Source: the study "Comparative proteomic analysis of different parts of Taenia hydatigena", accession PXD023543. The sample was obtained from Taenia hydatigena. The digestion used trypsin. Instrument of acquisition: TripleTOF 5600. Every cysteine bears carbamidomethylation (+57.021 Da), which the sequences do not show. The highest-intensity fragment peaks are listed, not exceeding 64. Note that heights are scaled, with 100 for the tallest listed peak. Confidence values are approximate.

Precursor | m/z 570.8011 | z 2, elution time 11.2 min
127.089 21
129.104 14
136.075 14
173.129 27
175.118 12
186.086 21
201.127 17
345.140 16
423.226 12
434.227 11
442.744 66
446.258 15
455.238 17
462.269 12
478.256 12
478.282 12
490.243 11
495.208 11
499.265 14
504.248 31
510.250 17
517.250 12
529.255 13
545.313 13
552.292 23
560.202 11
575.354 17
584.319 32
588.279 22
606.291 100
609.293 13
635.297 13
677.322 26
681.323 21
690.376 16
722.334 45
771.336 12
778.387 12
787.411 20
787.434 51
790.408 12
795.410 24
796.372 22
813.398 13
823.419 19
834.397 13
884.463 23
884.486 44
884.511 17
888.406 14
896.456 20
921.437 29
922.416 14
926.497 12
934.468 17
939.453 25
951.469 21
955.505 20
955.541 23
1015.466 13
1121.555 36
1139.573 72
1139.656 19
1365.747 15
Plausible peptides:
1. GQAPPDLSTVR: very strong, 99%
Modifications: none; Monoisotopic mass: 1139.5935 Da; Error: -5.1 ppm; Share of listed intensity explained: 21%; Backbone bonds with an ion: 7 of 10; Source protein: ZU5 domain-containing protein (TASK_LOCUS8585, A0A0R3WCX5); Location: 309-319; Precursor neutral mass: 1139.588 Da; Order not shown by the fragments: G1-Q2, S8-V10
Matched peaks:
- y1, 175.118
- y4, 462.269
- y5, 575.354
- y6, 690.376
- y7, 787.434
- y8, 884.486
- y8++, 442.744
- y9, 955.505
- y9++, 478.256
- b2, 186.086
- y8-NH3++, 434.227
- internal PPDL, 423.226